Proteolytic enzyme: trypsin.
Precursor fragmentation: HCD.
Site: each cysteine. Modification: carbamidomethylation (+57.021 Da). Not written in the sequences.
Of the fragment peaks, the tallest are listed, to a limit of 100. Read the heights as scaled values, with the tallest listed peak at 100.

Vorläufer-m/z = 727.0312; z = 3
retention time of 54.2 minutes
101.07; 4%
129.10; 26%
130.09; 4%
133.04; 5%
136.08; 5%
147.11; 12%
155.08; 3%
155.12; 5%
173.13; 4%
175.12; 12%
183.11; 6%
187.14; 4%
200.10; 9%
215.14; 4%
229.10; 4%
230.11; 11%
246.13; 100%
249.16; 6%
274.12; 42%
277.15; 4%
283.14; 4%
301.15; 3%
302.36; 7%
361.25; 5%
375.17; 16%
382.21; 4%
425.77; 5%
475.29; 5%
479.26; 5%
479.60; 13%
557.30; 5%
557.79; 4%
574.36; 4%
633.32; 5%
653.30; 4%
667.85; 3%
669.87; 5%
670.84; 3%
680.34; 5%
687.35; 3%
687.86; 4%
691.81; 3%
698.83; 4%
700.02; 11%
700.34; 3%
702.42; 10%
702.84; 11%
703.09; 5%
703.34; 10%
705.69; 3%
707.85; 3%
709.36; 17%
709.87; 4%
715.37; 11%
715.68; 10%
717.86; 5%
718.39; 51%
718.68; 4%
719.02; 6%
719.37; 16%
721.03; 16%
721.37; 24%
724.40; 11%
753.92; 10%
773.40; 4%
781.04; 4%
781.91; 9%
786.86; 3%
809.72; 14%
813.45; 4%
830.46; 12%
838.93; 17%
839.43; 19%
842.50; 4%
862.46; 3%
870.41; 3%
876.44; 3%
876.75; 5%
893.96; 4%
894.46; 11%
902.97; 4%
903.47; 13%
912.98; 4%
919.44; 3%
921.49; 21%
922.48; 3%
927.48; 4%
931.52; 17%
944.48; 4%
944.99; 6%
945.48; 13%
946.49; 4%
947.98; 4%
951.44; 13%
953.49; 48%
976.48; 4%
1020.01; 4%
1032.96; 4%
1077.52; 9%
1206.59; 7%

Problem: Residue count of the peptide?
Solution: It contains 18 residues.

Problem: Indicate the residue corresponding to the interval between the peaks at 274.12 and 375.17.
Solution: The residue mass of threonine (T) is 101.05, which matches the gap of 101.05.

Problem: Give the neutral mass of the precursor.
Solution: M = (m/z − 1.00728) × 3 = 2178.072 Da.

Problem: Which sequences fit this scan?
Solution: CLTQNDLKM(+15.99)QTQQVNTLK, probability 0.99

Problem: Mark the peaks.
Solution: 147.11 is y1, 361.25 is y3, 475.29 is y4, 574.36 is y5, 702.42 is y6, 830.46 is y7, 931.52 is y8, 667.85 is y11 2+, 724.40 is y12 2+, 781.91 is y13 2+, 838.93 is y14 2+, 902.97 is y15 2+, 953.49 is y16 2+, 274.12 is b2, 375.17 is b3, 129.10 is y1-H2O, 130.09 is y1-NH3, 813.45 is y7-NH3, 773.40 is y13-NH3 2+, 893.96 is y15-H2O 2+, 894.46 is y15-NH3 2+, 921.49 is y16-CH4SO 2+, 944.48 is y16-H2O 2+, 944.99 is y16-NH3 2+, 951.44 is b16-H2O 2+, 133.04 is a1, 246.13 is a2, 721.03 is prec-H2O 3+, 721.37 is prec-NH3 3+, 187.14 is LT-CO internal, 215.14 is LT internal, 230.11 is TQ internal, 101.07 is Q immonium, 839.43 is y14 2+ isotope

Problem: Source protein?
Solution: Rho-associated protein kinase 2 (ROCK2, O75116), residues 804 to 821.

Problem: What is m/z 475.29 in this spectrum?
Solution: m/z 475.29 is y4: the last 4 residues (NTLK), charge 1+.

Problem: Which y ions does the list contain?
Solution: y1, y3, y4, y5, y6, y7, y8, y11, y12, y13, y14, y15 and y16.